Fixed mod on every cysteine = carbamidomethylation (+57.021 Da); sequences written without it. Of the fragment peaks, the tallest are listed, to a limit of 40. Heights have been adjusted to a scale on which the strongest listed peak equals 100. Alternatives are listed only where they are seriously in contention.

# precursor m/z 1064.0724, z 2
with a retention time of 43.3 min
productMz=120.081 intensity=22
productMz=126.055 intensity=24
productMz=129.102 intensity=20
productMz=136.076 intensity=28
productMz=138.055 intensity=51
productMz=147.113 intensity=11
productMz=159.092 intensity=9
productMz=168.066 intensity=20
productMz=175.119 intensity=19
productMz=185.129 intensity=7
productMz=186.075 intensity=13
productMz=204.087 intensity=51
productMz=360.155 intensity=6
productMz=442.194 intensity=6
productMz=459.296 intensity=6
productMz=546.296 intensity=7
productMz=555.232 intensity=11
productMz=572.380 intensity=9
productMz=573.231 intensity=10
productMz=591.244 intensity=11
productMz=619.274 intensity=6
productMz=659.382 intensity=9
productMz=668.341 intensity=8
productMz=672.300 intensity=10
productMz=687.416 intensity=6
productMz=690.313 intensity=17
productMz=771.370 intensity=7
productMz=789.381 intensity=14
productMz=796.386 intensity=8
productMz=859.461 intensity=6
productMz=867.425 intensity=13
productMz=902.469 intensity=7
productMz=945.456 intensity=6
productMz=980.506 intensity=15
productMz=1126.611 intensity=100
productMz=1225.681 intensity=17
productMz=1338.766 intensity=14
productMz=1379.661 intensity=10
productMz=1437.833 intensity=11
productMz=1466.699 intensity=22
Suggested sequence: AADTTMVVLVPGLGDDIQAIK
Match probability: 99%
Modified residues: none
Formula: C93H159N23O31S
Theoretical neutral mass: 2126.1293 Da
Precursor mass error: +0.4 ppm
Matched intensity: 44%
What each peak is: y11 (1126.611) | y1-H2O (129.102) | b7 (690.313) | y12 (1225.681) | y13 (1338.766) | b8 (789.381) | b6 (591.244) | y1 (147.113) | y14 (1437.833) | b7-H2O (672.300) | b6-H2O (573.231) | y5 (572.380) | b8-H2O (771.370) | b9 (902.469) | internal-AI (185.129) | b5-H2O (442.194) | y4 (459.296) | y8 (859.461)

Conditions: The proteins had been digested by trypsin. Run on Q Exactive HF, fragmented with HCD.